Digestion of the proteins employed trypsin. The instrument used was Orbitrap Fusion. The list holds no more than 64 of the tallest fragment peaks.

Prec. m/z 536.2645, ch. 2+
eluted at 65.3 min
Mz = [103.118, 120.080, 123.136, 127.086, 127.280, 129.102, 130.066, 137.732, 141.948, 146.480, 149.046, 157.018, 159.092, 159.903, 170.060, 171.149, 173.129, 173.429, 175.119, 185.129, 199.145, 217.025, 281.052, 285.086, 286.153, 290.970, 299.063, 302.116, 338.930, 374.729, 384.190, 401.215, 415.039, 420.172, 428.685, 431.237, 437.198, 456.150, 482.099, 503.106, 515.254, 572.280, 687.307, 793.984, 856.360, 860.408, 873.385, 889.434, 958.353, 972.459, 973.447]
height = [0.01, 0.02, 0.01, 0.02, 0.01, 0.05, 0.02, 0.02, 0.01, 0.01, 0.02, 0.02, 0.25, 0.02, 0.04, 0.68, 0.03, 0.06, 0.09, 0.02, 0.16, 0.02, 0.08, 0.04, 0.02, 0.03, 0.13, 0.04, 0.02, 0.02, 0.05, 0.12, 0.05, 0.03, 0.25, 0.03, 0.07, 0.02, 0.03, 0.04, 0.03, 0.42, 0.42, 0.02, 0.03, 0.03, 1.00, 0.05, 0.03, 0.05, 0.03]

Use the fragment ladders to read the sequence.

Charge 2+ and m/z 536.2645 put the neutral mass of the precursor at 1070.514 Da.

y series read C-terminus first; origin at water plus a proton (19.018):
y1 175.119: +156.101 = R
y3 401.215: +226.096 = a gap consistent with E + P
y4 515.254: +114.039 = N
y5 572.280: +57.026 = G
y6 687.307: +115.027 = D
y7 873.385: +186.078 = W
y8 972.459: +99.074 = V
From the last y ion to the whole peptide (MH+): 99.06 = V

That gives VVWDGN<gap 226.096>R; these steps do not settle the rest.

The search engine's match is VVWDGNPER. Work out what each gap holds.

226.096: PE, 226.095 by calculation
The peptide's calculated mass is 1070.515 Da.

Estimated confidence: high, 99%
Peak assignments: 873.385 y7 | 171.149 a2 | 687.307 y6 | 572.280 y5 | 159.092 imm. W | 428.685 y7-NH3++ | 199.145 b2 | 401.215 y3 | 175.119 y1 | 437.198 y7++ | 972.459 y8 | 384.190 y3-NH3 | 302.116 int WD | 856.360 y7-NH3 | 515.254 y4 | 286.153 y2-H2O